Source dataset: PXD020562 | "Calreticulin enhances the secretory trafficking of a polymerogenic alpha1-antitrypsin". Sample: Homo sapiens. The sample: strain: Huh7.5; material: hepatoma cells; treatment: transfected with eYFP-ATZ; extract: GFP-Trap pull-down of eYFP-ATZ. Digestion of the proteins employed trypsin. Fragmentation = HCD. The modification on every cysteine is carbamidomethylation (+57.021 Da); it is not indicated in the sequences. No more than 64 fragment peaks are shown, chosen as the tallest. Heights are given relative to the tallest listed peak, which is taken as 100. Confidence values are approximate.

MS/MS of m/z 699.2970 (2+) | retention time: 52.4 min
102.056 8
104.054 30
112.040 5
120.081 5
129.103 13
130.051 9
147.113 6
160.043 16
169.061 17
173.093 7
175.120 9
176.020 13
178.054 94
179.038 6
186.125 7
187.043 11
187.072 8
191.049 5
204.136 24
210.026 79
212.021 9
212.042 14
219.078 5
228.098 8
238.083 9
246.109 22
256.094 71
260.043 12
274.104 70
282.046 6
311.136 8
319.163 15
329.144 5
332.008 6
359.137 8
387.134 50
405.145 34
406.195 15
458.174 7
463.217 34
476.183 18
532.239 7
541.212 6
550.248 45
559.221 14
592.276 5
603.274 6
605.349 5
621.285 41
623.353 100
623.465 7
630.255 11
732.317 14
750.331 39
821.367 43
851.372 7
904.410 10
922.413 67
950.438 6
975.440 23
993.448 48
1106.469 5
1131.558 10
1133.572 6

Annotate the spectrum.
* 147.113 = y1+ +K
* 204.136 = y2+ +G
* 319.163 = y3+ +D
* 406.195 = y4+ +S
* 463.217 = y5+ +G
* 550.248 = y6+ +S
* 621.285 = y7+ +A
* 750.331 = y8+ +E
* 821.367 = y9+ +A
* 922.413 = y10+ +T
* 993.448 = y11+ +A
* 130.051 = b1+ +(ac)-S
* 187.072 = b2+ +G
* 274.104 = b3+ +S
* 405.145 = b4+ +M
* 476.183 = b5+ +A
* 129.103 = y1-H2O+
* 186.125 = y2-H2O+
* 532.239 = y6-H2O+
* 603.274 = y7-H2O+
* 732.317 = y8-H2O+
* 904.410 = y10-H2O+
* 975.440 = y11-H2O+
* 169.061 = b2-H2O+
* 256.094 = b3-H2O+
* 387.134 = b4-H2O+
* 458.174 = b5-H2O+
* 559.221 = b6-H2O+
* 630.255 = b7-H2O+
* 102.056 = a1+
* 246.109 = a3+
* 173.093 = int. AT
* 219.078 = int. SM
* 104.054 = imm. M

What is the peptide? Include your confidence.
(ac)-SGSMATAEASGSDGK
P(correct): 0.99

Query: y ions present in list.
y1, y2, y3, y4, y5, y6, y7, y8, y9, y10 and y11.